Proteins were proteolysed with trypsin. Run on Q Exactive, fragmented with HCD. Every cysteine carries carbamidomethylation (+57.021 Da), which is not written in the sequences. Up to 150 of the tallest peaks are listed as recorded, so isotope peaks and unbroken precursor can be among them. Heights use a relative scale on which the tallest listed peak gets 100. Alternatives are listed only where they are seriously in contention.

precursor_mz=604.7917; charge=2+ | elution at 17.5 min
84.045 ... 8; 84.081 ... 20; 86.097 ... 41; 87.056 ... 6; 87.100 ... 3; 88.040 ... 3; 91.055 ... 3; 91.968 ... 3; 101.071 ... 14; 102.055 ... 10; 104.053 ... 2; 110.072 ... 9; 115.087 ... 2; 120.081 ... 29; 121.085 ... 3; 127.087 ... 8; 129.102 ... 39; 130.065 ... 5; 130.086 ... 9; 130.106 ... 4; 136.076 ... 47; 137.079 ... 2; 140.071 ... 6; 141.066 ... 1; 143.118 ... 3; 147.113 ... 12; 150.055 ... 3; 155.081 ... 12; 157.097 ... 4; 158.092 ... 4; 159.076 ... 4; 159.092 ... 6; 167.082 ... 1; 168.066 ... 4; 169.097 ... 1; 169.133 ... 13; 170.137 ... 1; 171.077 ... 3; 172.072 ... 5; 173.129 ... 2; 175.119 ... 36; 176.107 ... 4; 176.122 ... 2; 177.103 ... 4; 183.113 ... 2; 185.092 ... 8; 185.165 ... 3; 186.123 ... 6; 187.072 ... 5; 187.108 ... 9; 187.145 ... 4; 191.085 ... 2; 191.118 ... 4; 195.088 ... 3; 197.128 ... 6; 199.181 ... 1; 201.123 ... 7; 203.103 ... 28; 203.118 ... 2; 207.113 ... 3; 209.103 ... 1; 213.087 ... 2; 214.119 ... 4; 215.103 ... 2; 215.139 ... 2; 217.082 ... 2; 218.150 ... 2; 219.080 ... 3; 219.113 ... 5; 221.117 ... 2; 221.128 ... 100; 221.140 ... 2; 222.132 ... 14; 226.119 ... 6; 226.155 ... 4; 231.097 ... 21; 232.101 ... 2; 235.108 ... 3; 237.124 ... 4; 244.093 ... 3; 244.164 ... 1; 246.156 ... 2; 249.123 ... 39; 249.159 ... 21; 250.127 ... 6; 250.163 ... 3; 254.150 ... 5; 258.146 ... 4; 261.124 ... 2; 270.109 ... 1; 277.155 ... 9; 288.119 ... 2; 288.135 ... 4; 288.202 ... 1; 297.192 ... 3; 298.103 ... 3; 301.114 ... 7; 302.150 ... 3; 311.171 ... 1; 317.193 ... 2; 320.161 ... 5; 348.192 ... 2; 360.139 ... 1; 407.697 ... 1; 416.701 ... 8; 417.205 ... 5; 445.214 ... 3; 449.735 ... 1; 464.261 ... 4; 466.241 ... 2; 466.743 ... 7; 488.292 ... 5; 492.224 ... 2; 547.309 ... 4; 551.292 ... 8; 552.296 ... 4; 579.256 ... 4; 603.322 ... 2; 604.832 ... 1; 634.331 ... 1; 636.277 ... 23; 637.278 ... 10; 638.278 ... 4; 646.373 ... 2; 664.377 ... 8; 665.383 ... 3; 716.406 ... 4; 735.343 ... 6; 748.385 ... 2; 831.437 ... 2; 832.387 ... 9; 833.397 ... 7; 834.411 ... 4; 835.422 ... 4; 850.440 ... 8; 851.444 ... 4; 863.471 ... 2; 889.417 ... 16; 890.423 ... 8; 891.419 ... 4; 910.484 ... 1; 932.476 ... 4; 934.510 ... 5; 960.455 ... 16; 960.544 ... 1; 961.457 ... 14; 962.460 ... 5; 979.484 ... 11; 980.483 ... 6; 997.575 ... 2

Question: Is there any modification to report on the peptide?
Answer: No modifications to list.

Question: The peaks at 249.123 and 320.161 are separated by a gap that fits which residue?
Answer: The observed gap, 71.038, agrees with the residue mass of alanine (A), 71.037.

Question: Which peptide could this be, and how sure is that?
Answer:
1. TFAGPVGSMADR (99%)

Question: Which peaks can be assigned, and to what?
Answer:
- 175.119: y_1
- 492.224: y_4
- 579.256: y_5
- 636.277: y_6
- 735.343: y_7
- 416.701: y_8 2+
- 889.417: y_9
- 445.214: y_9 2+
- 960.455: y_10
- 249.123: b_2
- 320.161: b_3
- 158.092: y_1-NH3
- 407.697: y_8-H2O 2+
- 302.150: b_3-H2O
- 221.128: a_2
- 226.119: int. AGP
- 254.150: int. GPV
- 311.171: int. GPVG
- 88.040: imm(D)
- 104.053: imm(M)
- 120.081: imm(F)
- 121.085: imm(F) isotope
- 176.122: y_1 isotope
- 222.132: a_2 isotope
- 250.127: b_2 isotope
- 417.205: y_8 2+ isotope
- 637.278: y_6 isotope
- 638.278: y_6 2nd isotope
- 890.423: y_9 isotope
- 891.419: y_9 2nd isotope
- 961.457: y_10 isotope
- 962.460: y_10 2nd isotope

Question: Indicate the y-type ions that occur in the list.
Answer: y1, y4, y5, y6, y7, y8, y9 and y10.

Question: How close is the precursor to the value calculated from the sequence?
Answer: Referenced to the computed m/z of 604.7901, the error is +2.7 ppm.